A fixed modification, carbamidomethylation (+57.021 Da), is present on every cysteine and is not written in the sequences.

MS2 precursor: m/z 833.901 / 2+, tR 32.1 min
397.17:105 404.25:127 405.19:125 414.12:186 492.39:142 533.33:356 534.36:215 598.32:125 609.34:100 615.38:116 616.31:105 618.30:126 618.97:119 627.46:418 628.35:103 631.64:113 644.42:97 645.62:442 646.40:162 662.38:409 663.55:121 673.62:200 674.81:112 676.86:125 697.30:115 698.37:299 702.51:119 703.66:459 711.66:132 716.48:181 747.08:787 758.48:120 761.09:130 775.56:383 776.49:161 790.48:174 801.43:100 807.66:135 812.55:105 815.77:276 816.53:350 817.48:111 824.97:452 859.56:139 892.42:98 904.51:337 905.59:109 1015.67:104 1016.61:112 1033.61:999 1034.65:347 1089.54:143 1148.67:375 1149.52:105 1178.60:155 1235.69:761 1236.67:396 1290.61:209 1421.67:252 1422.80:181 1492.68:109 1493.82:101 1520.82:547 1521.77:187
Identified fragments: y4 (533.33), y5 (662.38), y6 (775.56), y7 (904.51), y8 (1033.61), y9 (1148.67), y10 (1235.69), y10++ (618.30), y12++ (703.66), y13++ (747.08), y14++ (790.48), b9 (892.42), b12 (1290.61), b13 (1421.67), b14 (1520.82), b14++ (761.09), y5-H2O (644.42), y6-NH3 (758.48), y8-NH3 (1016.61), a5 (404.25), y13 or a14 (1492.68), prec-H2O++ (824.97), y5 isotope (663.55), y6 isotope (776.49), y7 isotope (905.59), y8 isotope (1034.65), y9 isotope (1149.52), y10 isotope (1236.67), b13 isotope (1422.80), b14 isotope (1521.77)
Top hit: SSSGLSDEEIERMVK
Match confidence: 0.99
Modifications: none
Formula: C67H115N19O28S
Calculated monoisotopic mass: 1665.7880 Da
Explained intensity: 62%
Cleavages seen: 13 of 14
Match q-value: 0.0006
Protein: Chaperone protein DnaK (dnaK, P17820)
Protein positions: 473-487
Species: Bacillus subtilis
Observed mass: 1665.787 Da
Order not fixed by the main ion series: G4-L5

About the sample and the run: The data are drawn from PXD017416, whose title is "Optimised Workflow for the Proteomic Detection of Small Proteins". The sample was sourced from Bacillus subtilis subsp. subtilis str. 168. Conditions of this sample: strain: 168 trp+; material: cells (intracellular proteins); extract: Lys-C digest; method: LTQ Orbitrap Elite, CID. For these spectra the fragmentation method was CID. Fragments were measured at unit resolution, so match them within 0.5 m/z.